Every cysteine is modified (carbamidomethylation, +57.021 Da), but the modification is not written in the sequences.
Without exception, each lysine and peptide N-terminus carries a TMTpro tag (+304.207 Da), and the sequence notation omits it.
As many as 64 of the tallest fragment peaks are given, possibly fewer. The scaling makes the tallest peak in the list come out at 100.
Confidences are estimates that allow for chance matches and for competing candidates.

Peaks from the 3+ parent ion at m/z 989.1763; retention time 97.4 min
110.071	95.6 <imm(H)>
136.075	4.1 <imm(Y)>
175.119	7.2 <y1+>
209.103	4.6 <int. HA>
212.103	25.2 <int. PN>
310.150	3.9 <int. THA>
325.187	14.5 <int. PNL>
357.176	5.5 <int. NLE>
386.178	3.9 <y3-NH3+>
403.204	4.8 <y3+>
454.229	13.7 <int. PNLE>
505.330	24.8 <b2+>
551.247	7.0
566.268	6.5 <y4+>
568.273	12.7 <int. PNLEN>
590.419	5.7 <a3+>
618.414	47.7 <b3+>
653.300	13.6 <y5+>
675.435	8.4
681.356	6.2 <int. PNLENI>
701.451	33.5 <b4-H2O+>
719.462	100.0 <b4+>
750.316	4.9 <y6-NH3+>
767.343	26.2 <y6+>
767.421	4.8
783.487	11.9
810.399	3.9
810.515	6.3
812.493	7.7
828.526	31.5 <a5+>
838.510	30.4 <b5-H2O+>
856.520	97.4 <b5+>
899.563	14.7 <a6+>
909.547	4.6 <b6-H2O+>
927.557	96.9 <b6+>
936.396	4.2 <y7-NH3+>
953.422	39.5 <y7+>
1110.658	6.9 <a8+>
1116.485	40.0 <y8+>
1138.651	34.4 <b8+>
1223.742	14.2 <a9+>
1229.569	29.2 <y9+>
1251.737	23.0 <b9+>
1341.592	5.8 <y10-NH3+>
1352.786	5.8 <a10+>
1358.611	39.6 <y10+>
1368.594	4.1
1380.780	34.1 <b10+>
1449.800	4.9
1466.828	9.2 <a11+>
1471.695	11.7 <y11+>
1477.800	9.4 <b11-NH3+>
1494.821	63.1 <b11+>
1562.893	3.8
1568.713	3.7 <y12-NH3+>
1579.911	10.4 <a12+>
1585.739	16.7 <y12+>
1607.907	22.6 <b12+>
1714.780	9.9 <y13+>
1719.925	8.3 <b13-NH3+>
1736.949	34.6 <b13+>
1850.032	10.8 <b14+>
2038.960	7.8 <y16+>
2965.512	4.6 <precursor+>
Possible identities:
1) SLITHAPNLENIELYWNSYNNR (prob. 99%)
Modifications: only the fixed ones | Molecular formula: C127[13C]7H202N34[15N]2O40 | Bonds covered: 18 of 21 | Protein match: Protein NDRG2 (Ndrg2, Q8VBU2) | Protein positions: 219-240 | Species: Rattus norvegicus | Residues whose order the peaks leave open: S1-L2, P7-N8

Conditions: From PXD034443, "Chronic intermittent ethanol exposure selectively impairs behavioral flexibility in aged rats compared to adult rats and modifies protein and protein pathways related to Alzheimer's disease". The sample under study is from Rattus norvegicus. The sample: material: hippocampus; time: young adult (8 weeks old at start); tmt mix: ethanol gavage and water gavage rats; fraction: 8. The proteins were cleaved with trypsin. The peptides were measured on Q Exactive HF.